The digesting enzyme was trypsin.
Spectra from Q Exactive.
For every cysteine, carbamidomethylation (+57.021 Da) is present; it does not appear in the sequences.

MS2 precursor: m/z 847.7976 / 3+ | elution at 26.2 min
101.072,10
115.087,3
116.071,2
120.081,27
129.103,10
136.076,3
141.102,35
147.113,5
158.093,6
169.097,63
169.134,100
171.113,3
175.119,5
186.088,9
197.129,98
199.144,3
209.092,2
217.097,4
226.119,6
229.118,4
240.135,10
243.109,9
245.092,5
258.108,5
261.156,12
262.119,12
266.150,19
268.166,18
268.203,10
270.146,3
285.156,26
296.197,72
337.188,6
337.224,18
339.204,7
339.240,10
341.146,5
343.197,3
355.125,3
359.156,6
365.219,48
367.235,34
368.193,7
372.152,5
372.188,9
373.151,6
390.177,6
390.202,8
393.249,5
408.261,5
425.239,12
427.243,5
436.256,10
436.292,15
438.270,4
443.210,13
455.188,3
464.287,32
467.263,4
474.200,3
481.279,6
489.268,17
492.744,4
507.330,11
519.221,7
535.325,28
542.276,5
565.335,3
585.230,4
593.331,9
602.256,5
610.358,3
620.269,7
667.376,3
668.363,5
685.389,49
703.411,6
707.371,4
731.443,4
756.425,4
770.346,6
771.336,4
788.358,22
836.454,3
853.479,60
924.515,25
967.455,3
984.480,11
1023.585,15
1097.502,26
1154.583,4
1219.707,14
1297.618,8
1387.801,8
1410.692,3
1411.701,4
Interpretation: FNQETPAPVVAPAPVVAPAPVVENK, 0.99
Chemical formula: C117H185N29O34
Backbone bonds with an ion: 17 of 24
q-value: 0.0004
Precursor neutral mass: 2540.371 Da
Residues whose order the peaks leave open: F1-N2, P6-A7, P8-V9, V10-A11, P12-A13, P14-V15, P20-V21
Annotated peaks:
immonium Q 101.072
immonium F 120.081
y1-H2O 129.103
y1 147.113
int APA 240.135
b2-NH3 245.092
y2 261.156
b2 262.119
int PAP 266.150
int APV 268.166
int TPA 270.146
int PVV 296.197
int APAP 337.188
int VAPA 339.204
int QET-H2O 341.146
y6²⁺ 343.197
int QET 359.156
int PAPV 365.219
int APVV 367.235
int NQE 372.152
y3-H2O 372.188
b3-NH3 373.151
b3 390.177
y3 390.202
int PVVE 425.239
y8²⁺ 427.243
int PAPVV 464.287
y4 489.268
b4 519.221
int PAPVVA 535.325
int PAPVVE 593.331
b5-H2O 602.256
y12²⁺ 610.358
b5 620.269
y6-H2O 667.376
y6-NH3 668.363
y6 685.389
y7 756.425
b7-H2O 770.346
b7-NH3 771.336
b7 788.358
y8-NH3 836.454
y8 853.479
y9 924.515
b9-NH3 967.455
b9 984.480
y10 1023.585
b11 1154.583
y12 1219.707
y14 1387.801